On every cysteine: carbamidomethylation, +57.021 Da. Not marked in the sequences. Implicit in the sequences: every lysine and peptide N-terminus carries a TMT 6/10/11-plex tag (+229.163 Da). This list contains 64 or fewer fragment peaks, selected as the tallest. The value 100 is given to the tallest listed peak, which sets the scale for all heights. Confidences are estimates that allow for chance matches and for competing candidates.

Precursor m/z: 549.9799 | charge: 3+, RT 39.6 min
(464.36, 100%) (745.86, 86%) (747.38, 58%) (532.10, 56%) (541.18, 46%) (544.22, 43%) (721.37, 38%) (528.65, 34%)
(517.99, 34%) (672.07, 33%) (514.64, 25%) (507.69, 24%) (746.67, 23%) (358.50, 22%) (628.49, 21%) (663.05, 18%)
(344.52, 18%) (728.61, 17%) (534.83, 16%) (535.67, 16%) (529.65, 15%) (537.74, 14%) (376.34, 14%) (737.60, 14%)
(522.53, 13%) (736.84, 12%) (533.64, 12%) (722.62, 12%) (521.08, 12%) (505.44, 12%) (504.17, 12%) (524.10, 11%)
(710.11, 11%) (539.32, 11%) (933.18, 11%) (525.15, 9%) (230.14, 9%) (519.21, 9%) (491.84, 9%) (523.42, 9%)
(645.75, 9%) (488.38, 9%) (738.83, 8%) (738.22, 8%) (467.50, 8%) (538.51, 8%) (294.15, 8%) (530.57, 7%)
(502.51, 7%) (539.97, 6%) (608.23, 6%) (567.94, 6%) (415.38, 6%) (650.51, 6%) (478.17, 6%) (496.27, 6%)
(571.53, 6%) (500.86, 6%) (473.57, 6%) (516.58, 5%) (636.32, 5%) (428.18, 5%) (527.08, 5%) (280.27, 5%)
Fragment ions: 464.36 is b4^2 | 544.22 is p-H2O^3 | 721.37 is y6 | 672.07 is b8^2 | 358.50 is b2^2 | 628.49 is b7^2 | 663.05 is b8-H2O^2 | 728.61 is b9-H2O^2 | 737.60 is b9^2 | 521.08 is b5^2 | 467.50 is y8^2 | 608.23 is y5 | 571.53 is b6^2
First choice: KQPDITNSMR - near certain, 99%
Backbone bonds with an ion: 7 of 9
Protein: Cyclin-A2 (CCNA2, P20248)
Protein positions: 202-211
Organism: Homo sapiens
Order not fixed by the main ion series: K1-Q2, P3-D4

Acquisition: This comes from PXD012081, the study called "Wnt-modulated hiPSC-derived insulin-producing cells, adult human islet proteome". The specimen is from Homo sapiens. Sample conditions: run type: fraction series; material: hiPSC-derived pancreatic endocrine cells and adult pancreatic islets (mixed in TMT pool); extract: basic pH reversed-phase peptide fraction. The protease here was trypsin. The spectra come from Orbitrap Fusion, and fragmentation was by CID. Fragment m/z values are accurate only to about 0.5.